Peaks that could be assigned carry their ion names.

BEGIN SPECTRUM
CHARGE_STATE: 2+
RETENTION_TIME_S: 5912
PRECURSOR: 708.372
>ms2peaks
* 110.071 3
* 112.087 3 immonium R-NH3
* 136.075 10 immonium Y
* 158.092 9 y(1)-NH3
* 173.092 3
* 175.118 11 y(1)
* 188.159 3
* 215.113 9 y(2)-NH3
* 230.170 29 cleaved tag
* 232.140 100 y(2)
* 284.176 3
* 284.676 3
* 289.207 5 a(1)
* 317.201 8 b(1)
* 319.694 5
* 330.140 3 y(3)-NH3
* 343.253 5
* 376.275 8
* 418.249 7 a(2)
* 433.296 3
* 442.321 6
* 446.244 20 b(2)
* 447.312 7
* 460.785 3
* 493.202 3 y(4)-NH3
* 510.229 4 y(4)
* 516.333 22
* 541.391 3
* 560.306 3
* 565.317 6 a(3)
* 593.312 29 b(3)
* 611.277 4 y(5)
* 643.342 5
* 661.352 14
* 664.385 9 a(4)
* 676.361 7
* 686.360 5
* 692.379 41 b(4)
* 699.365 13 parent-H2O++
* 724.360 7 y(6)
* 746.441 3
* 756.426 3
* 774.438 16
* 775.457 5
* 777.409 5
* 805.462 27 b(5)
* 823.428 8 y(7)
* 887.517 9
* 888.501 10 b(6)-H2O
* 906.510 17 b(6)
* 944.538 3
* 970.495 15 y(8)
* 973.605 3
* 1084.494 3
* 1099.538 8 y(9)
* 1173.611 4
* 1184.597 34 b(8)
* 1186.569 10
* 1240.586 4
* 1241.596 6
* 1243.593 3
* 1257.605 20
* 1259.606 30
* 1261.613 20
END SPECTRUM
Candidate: [TMT6plex]-SEFVLTYDGR - very high
Formula: C61[13C]4H99N14[15N]O20 | Intensity explained: 64% | Backbone bonds with an ion: 8 of 9 | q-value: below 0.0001 | Protein: 3'-phosphoadenosine 5'-phosphosulfate synthase 2 (PAPSS2, A0ABI7WD07) | Observed mass: 1414.729 Da | Order not fixed by the main ion series: Y7-D8

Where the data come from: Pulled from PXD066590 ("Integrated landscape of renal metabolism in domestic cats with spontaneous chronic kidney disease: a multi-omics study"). The biological material was derived from Felis catus. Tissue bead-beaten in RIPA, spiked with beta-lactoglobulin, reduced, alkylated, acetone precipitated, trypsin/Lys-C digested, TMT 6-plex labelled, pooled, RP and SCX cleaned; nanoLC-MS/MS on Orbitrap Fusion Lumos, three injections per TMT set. Sample conditions: material: kidney cortex. Digestion was done with trypsin. Instrument: Orbitrap Fusion Lumos.